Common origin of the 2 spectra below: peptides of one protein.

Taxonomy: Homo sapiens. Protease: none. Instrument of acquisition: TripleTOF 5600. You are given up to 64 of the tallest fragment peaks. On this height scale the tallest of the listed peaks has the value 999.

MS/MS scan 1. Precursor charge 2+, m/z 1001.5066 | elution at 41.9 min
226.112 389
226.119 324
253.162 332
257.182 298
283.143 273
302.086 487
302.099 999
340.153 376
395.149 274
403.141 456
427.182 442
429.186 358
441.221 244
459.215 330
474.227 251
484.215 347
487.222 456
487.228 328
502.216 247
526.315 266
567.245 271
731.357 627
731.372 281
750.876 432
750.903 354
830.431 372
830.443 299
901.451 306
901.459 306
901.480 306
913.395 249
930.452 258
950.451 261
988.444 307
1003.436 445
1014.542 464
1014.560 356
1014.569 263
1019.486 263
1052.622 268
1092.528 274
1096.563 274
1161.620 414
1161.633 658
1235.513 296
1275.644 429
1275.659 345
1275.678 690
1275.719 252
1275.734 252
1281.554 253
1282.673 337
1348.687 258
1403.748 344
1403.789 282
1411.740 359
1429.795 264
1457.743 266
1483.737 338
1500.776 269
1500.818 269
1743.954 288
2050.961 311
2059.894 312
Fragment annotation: 302.10 = b3 | 474.23 = a5 | 484.22 = b5-18 | 487.23 = int PQNF | 502.22 = b5 | 731.37 = y7 | 750.90 = y14(2+) | 830.43 = y8 | 901.48 = y9 | 988.44 = b9 | 1014.56 = y10 | 1161.62 = y11 | 1275.68 = y12 | 1403.75 = y13 | 1483.74 = y14-17 | 1500.78 = y14
Best match: GEDVTPQNFLAVLRGDAEA [0.98]

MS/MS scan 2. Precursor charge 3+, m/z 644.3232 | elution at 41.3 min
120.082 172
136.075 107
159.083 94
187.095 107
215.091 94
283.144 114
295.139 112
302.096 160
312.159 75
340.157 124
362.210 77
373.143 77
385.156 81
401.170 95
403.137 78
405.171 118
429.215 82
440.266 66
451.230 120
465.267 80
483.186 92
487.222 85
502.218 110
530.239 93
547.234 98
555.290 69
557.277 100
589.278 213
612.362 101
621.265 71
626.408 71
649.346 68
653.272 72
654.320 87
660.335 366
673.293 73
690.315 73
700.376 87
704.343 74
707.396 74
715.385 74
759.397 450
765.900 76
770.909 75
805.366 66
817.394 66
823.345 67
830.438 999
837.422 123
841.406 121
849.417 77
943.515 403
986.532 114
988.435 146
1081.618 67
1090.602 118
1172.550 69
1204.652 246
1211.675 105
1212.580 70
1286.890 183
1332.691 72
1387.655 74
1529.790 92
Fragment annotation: 120.08 = imm(F) | 302.10 = b3 | 340.16 = int PQN | 373.14 = y4-18 | 401.17 = b4 | 502.22 = b5 | 530.24 = y5-17 | 547.23 = y5 | 660.34 = y6 | 715.39 = y13(2+) | 759.40 = y7 | 765.90 = y14(2+) | 770.91 = b14(2+) | 823.35 = b8-18 | 830.44 = y8 | 943.52 = y9 | 988.44 = b9 | 1090.60 = y10 | 1172.55 = b11 | 1204.65 = y11 | 1332.69 = y12
Best match: GEDVTPQNFLAVLRGDAE [0.99]

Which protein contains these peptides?
Legumain (LGMN, Q99538).

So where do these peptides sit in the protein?
GEDVTPQNFLAVLRGDAE (105-122), GEDVTPQNFLAVLRGDAEA (105-123).

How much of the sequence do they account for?
In residues: 19 of 433, or 4%.